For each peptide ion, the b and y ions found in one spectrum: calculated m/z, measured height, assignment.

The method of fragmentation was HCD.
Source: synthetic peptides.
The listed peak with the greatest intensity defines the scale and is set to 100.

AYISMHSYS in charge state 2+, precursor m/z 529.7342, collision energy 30
106.050 [22] [y(1)]
235.108 [100] [b(2)]
269.113 [11] [y(2)]
348.192 [6] [b(3)]
356.145 [28] [y(3)]
412.684 [9] [y(7) 2+]
435.224 [2] [b(4)]
493.204 [36] [y(4)]
494.216 [8] [y(8) 2+]
624.245 [15] [y(5)]
703.323 [2] [b(6)]
711.277 [78] [y(6)]
790.355 [4] [b(7)]
824.361 [77] [y(7)]
987.424 [4] [y(8)]

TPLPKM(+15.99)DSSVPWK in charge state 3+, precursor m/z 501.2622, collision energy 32
147.113 [15] [y(1)]
199.108 [17] [b(2)]
215.626 [3] [y(3) 2+]
312.192 [8] [b(3)]
333.192 [12] [y(2)]
400.205 [2] [b(7) 2+]
430.245 [75] [y(3)]
443.721 [1] [b(8) 2+]
487.237 [2] [b(9) 2+]
529.313 [6] [y(4)]
537.340 [2] [b(5)]
547.271 [11] [y(9) 2+]
595.797 [100] [y(10) 2+]
616.345 [8] [y(5)]
652.339 [26] [y(11) 2+]
678.337 [1] [b(12) 2+]
700.866 [7] [y(12) 2+]
703.377 [8] [y(6)]
818.404 [9] [y(7)]
886.434 [2] [b(8)]
965.440 [8] [y(8)]
973.466 [2] [b(9)]
1072.534 [1] [b(10)]
1093.535 [3] [y(9)]
1190.587 [2] [y(10)]

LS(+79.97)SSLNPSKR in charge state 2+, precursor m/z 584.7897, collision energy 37
175.119 [22] [y(1)]
281.090 [2] [b(2)]
301.174 [4] [y(5) 2+]
303.214 [3] [y(2)]
357.716 [3] [y(6) 2+]
390.246 [4] [y(3)]
401.233 [5] [y(7) 2+]
444.749 [2] [y(8) 2+]
487.299 [100] [y(4)]
601.342 [65] [y(5)]
714.426 [22] [y(6)]
801.458 [20] [y(7)]
888.490 [11] [y(8)]

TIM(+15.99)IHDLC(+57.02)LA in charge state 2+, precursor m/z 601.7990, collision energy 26
203.139 [33] [y(2)]
215.139 [17] [b(2)]
362.174 [5] [b(3)]
363.170 [9] [y(3)]
420.718 [5] [b(7) 2+]
421.215 [2] [y(7) 2+]
475.258 [2] [b(4)]
500.733 [38] [b(8) 2+]
557.275 [6] [b(9) 2+]
612.317 [4] [b(5)]
727.344 [9] [b(6)]
728.340 [7] [y(6)]
840.428 [32] [b(7)]
841.424 [14] [y(7)]
988.459 [34] [y(8)]
1000.459 [100] [b(8)]
1113.543 [4] [b(9)]

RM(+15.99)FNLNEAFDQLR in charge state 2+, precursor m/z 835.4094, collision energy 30
175.119 [40] [y(1)]
288.203 [5] [y(2)]
416.262 [100] [y(3)]
749.394 [20] [y(6)]
921.425 [5] [b(7)]
992.480 [10] [y(8)]
1254.557 [20] [b(10)]
1366.675 [5] [y(11)]

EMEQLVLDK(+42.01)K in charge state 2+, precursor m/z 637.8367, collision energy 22
147.113 [9] [y(1)]
261.090 [12] [b(2)]
317.218 [18] [y(2)]
390.133 [7] [b(3)]
432.245 [47] [y(3)]
443.274 [6] [y(7) 2+]
507.795 [14] [y(8) 2+]
518.192 [7] [b(4)]
545.329 [100] [y(4)]
573.315 [4] [y(9) 2+]
631.276 [18] [b(5)]
644.398 [77] [y(5)]
730.344 [14] [b(6)]
757.482 [35] [y(6)]
843.428 [6] [b(7)]
885.540 [15] [y(7)]
958.455 [2] [b(8)]
1014.583 [18] [y(8)]
1128.561 [2] [b(9)]

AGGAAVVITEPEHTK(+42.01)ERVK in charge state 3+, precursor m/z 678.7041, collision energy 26
129.066 [1] [b(2)]
147.113 [1] [y(1)]
186.087 [5] [b(3)]
257.124 [12] [b(4)]
328.162 [17] [b(5)]
427.230 [17] [b(6)]
526.298 [6] [b(7)]
583.320 [8] [y(9) 2+]
639.382 [2] [b(8)]
647.841 [6] [y(10) 2+]
698.365 [25] [y(11) 2+]
754.907 [52] [y(12) 2+]
804.441 [100] [y(13) 2+]
853.975 [50] [y(14) 2+]
889.494 [35] [y(15) 2+]
953.523 [5] [y(17) 2+]
982.034 [3] [y(18) 2+]
1165.632 [3] [y(9)]

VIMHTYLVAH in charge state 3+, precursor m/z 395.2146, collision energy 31
156.077 [100] [y(1)]
213.160 [6] [b(2)]
227.114 [49] [y(2)]
326.182 [15] [y(3)]
420.722 [29] [y(7) 2+]
439.266 [11] [y(4)]
486.242 [10] [y(8) 2+]
542.784 [4] [y(9) 2+]
602.330 [9] [y(5)]
703.377 [20] [y(6)]
745.370 [4] [b(6)]
840.436 [9] [y(7)]
858.454 [3] [b(7)]

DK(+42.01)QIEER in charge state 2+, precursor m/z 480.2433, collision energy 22
175.119 [8] [y(1)]
286.140 [75] [b(2)]
304.162 [19] [y(2)]
328.666 [2] [b(5) 2+]
337.677 [2] [y(5) 2+]
414.198 [36] [b(3)]
422.730 [15] [y(6) 2+]
433.204 [44] [y(3)]
527.282 [13] [b(4)]
546.288 [52] [y(4)]
656.325 [12] [b(5)]
674.347 [100] [y(5)]
785.368 [2] [b(6)]

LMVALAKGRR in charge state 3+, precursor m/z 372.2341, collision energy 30
175.119 [28] [y(1)]
245.132 [8] [b(2)]
258.672 [2] [y(4) 2+]
294.190 [5] [y(5) 2+]
350.732 [12] [y(6) 2+]
386.251 [41] [y(7) 2+]
388.242 [4] [y(3)]
435.785 [100] [y(8) 2+]
501.305 [58] [y(9) 2+]
516.336 [5] [y(4)]
587.374 [6] [y(5)]
700.458 [2] [y(6)]
771.495 [2] [y(7)]

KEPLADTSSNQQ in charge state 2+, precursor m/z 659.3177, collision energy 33
147.076 [100] [y(1)]
258.145 [26] [b(2)]
275.135 [19] [y(2)]
355.198 [3] [b(3)]
378.200 [2] [b(7) 2+]
389.178 [8] [y(3)]
421.716 [2] [b(8) 2+]
468.282 [29] [b(4)]
476.210 [3] [y(4)]
522.254 [9] [b(10) 2+]
539.319 [35] [b(5)]
586.283 [53] [b(11) 2+]
654.346 [25] [b(6)]
664.290 [4] [y(6)]
755.393 [20] [b(7)]
779.317 [3] [y(7)]
842.425 [18] [b(8)]
929.457 [20] [b(9)]
963.438 [4] [y(9)]
1043.500 [34] [b(10)]
1060.491 [15] [y(10)]
1171.559 [29] [b(11)]

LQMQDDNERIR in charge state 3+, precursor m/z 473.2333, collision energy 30
175.119 [5] [y(1)]
242.150 [12] [b(2)]
288.203 [1] [y(2)]
344.198 [11] [y(5) 2+]
401.712 [10] [y(6) 2+]
444.304 [1] [y(3)]
459.225 [7] [y(7) 2+]
523.255 [14] [y(8) 2+]
588.775 [100] [y(9) 2+]
652.804 [18] [y(10) 2+]
687.390 [2] [y(5)]

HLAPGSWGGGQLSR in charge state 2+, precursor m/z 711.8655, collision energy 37
175.119 [13] [y(1)]
251.150 [84] [b(2)]
322.187 [14] [b(3)]
551.275 [8] [y(11) 2+]
674.358 [15] [y(7)]
860.437 [8] [y(8)]
947.469 [9] [y(9)]
1004.491 [16] [y(10)]
1101.544 [100] [y(11)]
1172.581 [61] [y(12)]
1285.665 [13] [y(13)]

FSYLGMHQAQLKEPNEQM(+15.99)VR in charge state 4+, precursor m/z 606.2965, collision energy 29
175.119 [12] [y(1)]
235.108 [58] [b(2)]
398.171 [9] [b(3)]
421.223 [8] [y(3)]
445.213 [55] [y(7) 2+]
509.735 [3] [y(8) 2+]
549.281 [16] [y(4)]
573.782 [19] [y(9) 2+]
575.290 [30] [y(14) 3+]
618.970 [6] [y(15) 3+]
630.324 [9] [y(10) 2+]
637.977 [86] [y(16) 3+]
675.672 [86] [y(17) 3+]
678.324 [12] [y(5)]
694.354 [25] [y(11) 2+]
729.872 [23] [y(12) 2+]
730.026 [100] [y(18) 3+]
759.037 [100] [y(19) 3+]
767.380 [14] [b(13) 2+]
792.367 [8] [y(6)]
793.901 [23] [y(13) 2+]
862.431 [31] [y(14) 2+]
889.420 [89] [y(7)]
956.462 [33] [y(16) 2+]
1013.004 [11] [y(17) 2+]
1018.462 [27] [y(8)]
1094.536 [9] [y(18) 2+]
1146.557 [9] [y(9)]